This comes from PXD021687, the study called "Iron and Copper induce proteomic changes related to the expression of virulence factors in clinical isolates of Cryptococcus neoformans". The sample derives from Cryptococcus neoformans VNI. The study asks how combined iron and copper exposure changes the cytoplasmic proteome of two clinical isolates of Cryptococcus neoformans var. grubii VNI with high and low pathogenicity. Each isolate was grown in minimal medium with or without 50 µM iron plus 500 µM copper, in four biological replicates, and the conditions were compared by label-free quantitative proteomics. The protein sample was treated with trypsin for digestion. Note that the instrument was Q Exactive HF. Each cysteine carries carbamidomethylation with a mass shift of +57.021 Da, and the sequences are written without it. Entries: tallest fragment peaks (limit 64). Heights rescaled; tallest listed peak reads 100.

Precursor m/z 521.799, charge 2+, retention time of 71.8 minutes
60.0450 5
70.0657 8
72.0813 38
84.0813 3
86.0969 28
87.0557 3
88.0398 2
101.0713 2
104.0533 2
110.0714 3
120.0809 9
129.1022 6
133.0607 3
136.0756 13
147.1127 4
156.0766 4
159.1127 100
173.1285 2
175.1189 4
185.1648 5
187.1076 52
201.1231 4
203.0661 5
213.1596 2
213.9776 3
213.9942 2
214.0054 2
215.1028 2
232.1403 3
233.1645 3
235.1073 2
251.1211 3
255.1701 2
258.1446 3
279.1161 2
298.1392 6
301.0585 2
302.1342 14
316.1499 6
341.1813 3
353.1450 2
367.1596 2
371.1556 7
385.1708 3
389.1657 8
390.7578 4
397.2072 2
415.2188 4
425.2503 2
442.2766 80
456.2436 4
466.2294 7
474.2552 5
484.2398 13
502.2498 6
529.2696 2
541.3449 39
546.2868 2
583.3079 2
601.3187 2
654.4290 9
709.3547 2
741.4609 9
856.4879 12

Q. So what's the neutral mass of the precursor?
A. 1041.583 Da; that is (m/z − 1.00728) times 2.

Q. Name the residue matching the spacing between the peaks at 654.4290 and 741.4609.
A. For a gap of 87.0319, the match is serine (S), with residue mass 87.0320.

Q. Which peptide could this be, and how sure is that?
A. SVDSLVPIGR, probability 99%

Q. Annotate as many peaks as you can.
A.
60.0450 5 a_1
70.0657 8 Imm-P
72.0813 38 Imm-V
84.0813 3 ?
86.0969 28 Imm-L/I
87.0557 3 ?
88.0398 2 Imm-D
101.0713 2 ?
104.0533 2 ?
110.0714 3 ?
120.0809 9 ?
129.1022 6 ?
133.0607 3 ?
136.0756 13 ?
147.1127 4 ?
156.0766 4 ?
159.1127 100 a_2
173.1285 2 internal-SL-CO
175.1189 4 y_1
185.1648 5 internal-LV-CO
187.1076 52 b_2
201.1231 4 internal-SL
203.0661 5 internal-DS
213.1596 2 internal-LV
213.9776 3 ?
213.9942 2 ?
214.0054 2 ?
215.1028 2 internal-VD
232.1403 3 y_2
233.1645 3 ?
235.1073 2 ?
251.1211 3 ?
255.1701 2 ?
258.1446 3 ?
279.1161 2 ?
298.1392 6 internal-DSL-H2O
301.0585 2 ?
302.1342 14 b_3
316.1499 6 internal-DSL
341.1813 3 ?
353.1450 2 ?
367.1596 2 ?
371.1556 7 b_4-H2O
385.1708 3 ?
389.1657 8 b_4
390.7578 4 ?
397.2072 2 ?
415.2188 4 internal-VDSL
425.2503 2 y_4-NH3
442.2766 80 y_4
456.2436 4 ?
466.2294 7 ?
474.2552 5 a_5
484.2398 13 b_5-H2O
502.2498 6 b_5
529.2696 2 ?
541.3449 39 y_5
546.2868 2 ?
583.3079 2 b_6-H2O
601.3187 2 b_6
654.4290 9 y_6
709.3547 2 ?
741.4609 9 y_7
856.4879 12 y_8

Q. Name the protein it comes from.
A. ATP synthase subunit alpha (CNAG_05750, J9VP88), residues 183 to 192.

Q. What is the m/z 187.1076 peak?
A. m/z 187.1076 represents b_2, namely the first 2 residues (SV), charge 1+.

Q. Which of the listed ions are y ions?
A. y1, y2, y4, y5, y6, y7 and y8.

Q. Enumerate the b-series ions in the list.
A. b2, b3, b4, b5 and b6.